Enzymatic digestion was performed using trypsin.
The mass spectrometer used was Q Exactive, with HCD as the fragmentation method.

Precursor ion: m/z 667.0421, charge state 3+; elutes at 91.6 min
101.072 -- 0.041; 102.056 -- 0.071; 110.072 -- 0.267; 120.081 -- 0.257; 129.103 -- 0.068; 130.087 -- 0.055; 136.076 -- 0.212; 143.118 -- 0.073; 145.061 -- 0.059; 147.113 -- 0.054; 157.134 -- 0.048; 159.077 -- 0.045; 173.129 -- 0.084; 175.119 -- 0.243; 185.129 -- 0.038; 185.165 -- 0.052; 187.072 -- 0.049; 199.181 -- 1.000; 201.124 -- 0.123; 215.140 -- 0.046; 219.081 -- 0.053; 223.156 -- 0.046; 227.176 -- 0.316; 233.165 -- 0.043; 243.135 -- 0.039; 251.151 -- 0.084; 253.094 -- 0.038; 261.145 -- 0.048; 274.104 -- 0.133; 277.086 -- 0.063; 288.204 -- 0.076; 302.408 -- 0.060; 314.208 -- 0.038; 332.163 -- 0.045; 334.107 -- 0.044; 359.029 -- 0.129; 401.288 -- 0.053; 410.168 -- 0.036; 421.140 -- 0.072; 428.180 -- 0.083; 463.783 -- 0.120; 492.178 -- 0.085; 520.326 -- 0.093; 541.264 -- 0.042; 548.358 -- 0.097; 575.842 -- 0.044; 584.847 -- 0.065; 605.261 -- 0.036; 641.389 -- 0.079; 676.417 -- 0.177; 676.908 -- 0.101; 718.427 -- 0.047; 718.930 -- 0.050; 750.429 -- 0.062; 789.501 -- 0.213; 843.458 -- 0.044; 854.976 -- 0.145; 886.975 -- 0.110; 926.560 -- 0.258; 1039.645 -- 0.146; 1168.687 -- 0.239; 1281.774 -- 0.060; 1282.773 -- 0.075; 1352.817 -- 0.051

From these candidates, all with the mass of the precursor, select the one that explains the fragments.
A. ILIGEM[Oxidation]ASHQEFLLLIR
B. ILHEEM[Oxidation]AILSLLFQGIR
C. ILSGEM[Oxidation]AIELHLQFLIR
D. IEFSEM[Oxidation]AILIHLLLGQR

C

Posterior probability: 99%
Identified fragments: 175.119: y1, 288.204: y2, 401.288: y3, 548.358: y4, 676.417: y5, 789.501: y6, 926.560: y7, 463.783: y7^2, 1039.645: y8, 520.326: y8^2, 1168.687: y9, 584.847: y9^2, 1281.774: y10, 641.389: y10^2, 1352.817: y11, 676.908: y11^2, 750.429: y12^2, 843.458: y14^2, 886.975: y15^2, 227.176: b2, 314.208: b3, 575.842: y9-H2O^2, 718.427: y12-CH4SO^2, 854.976: y15-CH4SO^2, 199.181: a2, 145.061: int. SG, 157.134: int. AI-CO, 159.077: int. GE-CO, 173.129: int. LS-CO, 185.129: int. AI, 187.072: int. GE, 201.124: int. LS, 215.140: int. IE-CO, 219.081: int. M[Oxidation]A, 223.156: int. LH-CO, 243.135: int. IE, 251.151: int. LH, 274.104: int. SGE, 277.086: int. EM[Oxidation], 332.163: int. M[Oxidation]AI, 334.107: int. GEM[Oxidation], 421.140: int. SGEM[Oxidation], 101.072: Imm-Q, 102.056: Imm-E, 110.072: Imm-H, 120.081: Imm-F, 718.930: y12-CH4SO^2 13C, 1282.773: y10 13C